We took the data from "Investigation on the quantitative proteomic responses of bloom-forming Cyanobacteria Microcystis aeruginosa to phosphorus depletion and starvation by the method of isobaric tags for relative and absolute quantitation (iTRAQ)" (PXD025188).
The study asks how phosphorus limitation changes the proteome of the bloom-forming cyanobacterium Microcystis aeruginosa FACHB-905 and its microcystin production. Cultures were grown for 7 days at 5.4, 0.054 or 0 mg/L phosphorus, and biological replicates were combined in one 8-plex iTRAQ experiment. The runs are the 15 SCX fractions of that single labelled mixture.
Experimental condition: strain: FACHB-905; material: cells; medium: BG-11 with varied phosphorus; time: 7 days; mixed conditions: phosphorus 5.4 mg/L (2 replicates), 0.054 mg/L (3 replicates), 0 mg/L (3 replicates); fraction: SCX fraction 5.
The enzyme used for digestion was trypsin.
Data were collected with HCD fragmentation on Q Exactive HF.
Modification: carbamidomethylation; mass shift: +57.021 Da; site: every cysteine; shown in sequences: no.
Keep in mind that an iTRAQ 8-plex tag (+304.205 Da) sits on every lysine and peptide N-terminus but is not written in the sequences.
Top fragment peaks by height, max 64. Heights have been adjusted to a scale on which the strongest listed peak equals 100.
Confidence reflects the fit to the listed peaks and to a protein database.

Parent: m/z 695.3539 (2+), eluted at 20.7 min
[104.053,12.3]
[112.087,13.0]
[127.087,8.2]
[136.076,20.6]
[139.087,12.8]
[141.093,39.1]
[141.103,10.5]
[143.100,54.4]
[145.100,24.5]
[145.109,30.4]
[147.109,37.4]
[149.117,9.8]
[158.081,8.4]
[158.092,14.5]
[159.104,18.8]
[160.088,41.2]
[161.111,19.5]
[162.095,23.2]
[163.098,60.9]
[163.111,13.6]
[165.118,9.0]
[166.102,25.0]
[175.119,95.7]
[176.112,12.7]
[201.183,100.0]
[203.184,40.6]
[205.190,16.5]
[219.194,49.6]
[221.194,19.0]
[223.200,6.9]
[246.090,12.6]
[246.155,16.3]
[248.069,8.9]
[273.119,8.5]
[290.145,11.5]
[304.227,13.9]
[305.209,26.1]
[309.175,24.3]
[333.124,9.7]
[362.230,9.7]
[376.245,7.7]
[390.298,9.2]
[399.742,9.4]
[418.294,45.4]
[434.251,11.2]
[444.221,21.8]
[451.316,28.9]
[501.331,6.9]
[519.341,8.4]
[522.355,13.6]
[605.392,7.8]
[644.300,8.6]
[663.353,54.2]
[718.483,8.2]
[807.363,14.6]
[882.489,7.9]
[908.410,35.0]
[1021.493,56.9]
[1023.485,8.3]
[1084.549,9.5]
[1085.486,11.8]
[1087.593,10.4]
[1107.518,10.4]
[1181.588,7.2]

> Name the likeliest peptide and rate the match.
#1 LTYAEAM(+15.99)DR	0.99

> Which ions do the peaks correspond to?
y1 175.119 | p-CH4SO²⁺ 663.353 | b1 418.294 | y8-CH4SO 908.410 | cleaved tag 305.209 | y4-CH4SO 444.221 | imm Y 136.076 | y7-CH4SO 807.363 | y1-NH3 158.092 | imm R-NH3 112.087 | imm M 104.053 | y2 290.145 | a1 390.298 | y6-CH4SO 644.300 | y2-NH3 273.119 | b2 519.341 | b5 882.489 | b2-H2O 501.331